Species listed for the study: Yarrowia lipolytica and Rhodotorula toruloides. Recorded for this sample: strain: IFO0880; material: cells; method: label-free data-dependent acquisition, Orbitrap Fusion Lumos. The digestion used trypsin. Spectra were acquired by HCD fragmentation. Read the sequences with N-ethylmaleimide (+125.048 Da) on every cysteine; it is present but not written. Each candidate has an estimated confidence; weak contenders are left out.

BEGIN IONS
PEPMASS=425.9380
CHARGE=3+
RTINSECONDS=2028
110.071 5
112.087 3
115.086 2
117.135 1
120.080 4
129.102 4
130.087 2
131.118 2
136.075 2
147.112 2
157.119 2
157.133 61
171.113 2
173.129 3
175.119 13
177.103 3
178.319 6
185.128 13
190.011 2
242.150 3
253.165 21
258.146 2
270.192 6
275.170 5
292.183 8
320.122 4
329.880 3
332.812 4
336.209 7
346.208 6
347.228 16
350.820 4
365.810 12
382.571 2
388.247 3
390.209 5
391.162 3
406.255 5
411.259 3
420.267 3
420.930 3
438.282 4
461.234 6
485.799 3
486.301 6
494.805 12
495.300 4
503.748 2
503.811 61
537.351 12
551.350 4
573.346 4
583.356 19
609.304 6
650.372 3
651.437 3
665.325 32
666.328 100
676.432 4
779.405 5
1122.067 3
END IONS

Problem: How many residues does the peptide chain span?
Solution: Length: 11 residues.

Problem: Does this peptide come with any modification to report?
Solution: No reportable modification.

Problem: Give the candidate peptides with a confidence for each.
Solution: LRPAVRPPTIR - confident, 99%

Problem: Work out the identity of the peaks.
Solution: 112.09 (R-NH3 immonium), 175.12 (y1), 253.17 (b2-NH3), 270.19 (b2), 292.18 (y5 2+), 336.21 (y9 3+), 347.23 (b6 2+), 420.27 (parent-NH3 3+), 438.28 (b4), 485.80 (b9-H2O 2+), 486.30 (y4), 494.81 (b9 2+), 495.30 (y9-NH3 2+), 503.81 (y9 2+), 537.35 (b5), 551.35 (b10 2+), 573.35 (y10-NH3 2+), 583.36 (y5), 676.43 (b6-NH3)